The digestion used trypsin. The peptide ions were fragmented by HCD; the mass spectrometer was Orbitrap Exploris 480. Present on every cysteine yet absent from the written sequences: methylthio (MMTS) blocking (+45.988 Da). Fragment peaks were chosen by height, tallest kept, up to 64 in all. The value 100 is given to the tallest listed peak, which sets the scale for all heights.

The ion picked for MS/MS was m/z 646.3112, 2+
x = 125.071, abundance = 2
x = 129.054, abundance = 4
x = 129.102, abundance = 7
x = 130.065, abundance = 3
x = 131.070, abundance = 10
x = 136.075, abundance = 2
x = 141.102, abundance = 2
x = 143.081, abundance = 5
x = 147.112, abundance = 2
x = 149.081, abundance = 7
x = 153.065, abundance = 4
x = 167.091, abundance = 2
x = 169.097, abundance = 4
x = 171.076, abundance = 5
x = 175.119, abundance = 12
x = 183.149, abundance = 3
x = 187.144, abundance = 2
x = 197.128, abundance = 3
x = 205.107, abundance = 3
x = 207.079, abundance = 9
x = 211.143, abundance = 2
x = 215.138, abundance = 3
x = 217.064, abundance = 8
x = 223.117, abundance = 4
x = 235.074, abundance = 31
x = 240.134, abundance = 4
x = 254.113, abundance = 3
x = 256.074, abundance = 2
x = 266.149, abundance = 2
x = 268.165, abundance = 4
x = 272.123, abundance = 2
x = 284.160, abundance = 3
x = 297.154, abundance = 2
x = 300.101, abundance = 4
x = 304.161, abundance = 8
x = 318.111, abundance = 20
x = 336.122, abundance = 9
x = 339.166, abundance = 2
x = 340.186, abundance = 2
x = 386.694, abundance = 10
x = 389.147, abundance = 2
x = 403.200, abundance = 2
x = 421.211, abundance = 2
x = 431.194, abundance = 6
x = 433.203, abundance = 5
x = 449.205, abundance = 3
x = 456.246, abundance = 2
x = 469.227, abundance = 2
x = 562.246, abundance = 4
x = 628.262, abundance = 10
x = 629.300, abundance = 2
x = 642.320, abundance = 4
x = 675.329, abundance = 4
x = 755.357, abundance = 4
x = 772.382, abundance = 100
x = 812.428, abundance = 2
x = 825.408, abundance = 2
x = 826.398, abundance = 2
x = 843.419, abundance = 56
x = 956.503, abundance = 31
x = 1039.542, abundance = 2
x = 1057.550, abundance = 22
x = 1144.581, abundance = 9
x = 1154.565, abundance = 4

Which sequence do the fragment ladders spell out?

Taking the precursor at m/z 646.3112 with its charge of 2+, we get a neutral mass of 1290.608 Da.

y series, reading in from the C-terminus, initial value water plus a proton (19.018):
y1 175.119: +156.101 = R
y2 304.161: +129.042 = E
y3 433.203: +129.042 = E
y4 562.246: +129.043 = E
y5 675.329: +113.083 = L/I
y6 772.382: +97.053 = P
y7 843.419: +71.037 = A
y8 956.503: +113.084 = L/I
y9 1057.550: +101.047 = T
y10 1144.581: +87.031 = S
Difference between MH+ and the last y ion: 147.03 = M(+15.99)

The b series is read from the N-terminus and starts from a proton (1.007):
b2 235.074: +234.067 = a gap (could be M(+15.99) + S, in either order)
b3 336.122: +101.048 = T
b4 449.205: +113.083 = L/I

The matched sequence, M(ox)STLAPLEEER, has a theoretical mass of 1290.613 Da. Note that the steps do not separate L from I.

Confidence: 99%
Fragment annotation:
- 141.102: int. AP-CO
- 169.097: int. AP
- 171.076: b2-CH4SO
- 175.119: y1
- 183.149: int. PL-CO
- 187.144: int. TL-CO
- 197.128: int. TL-H2O
- 207.079: a2
- 211.143: int. PL
- 215.138: int. TL
- 217.064: b2-H2O
- 235.074: b2
- 272.123: b3-CH4SO
- 304.161: y2
- 318.111: b3-H2O
- 336.122: b3
- 340.186: int. PLE
- 386.694: y6++
- 421.211: a4
- 431.194: b4-H2O
- 433.203: y3
- 449.205: b4
- 456.246: b5-CH4SO
- 469.227: int. PLEE
- 562.246: y4
- 675.329: y5
- 755.357: y6-NH3
- 772.382: y6
- 825.408: y7-H2O
- 826.398: y7-NH3
- 843.419: y7
- 956.503: y8
- 1039.542: y9-H2O
- 1057.550: y9
- 1144.581: y10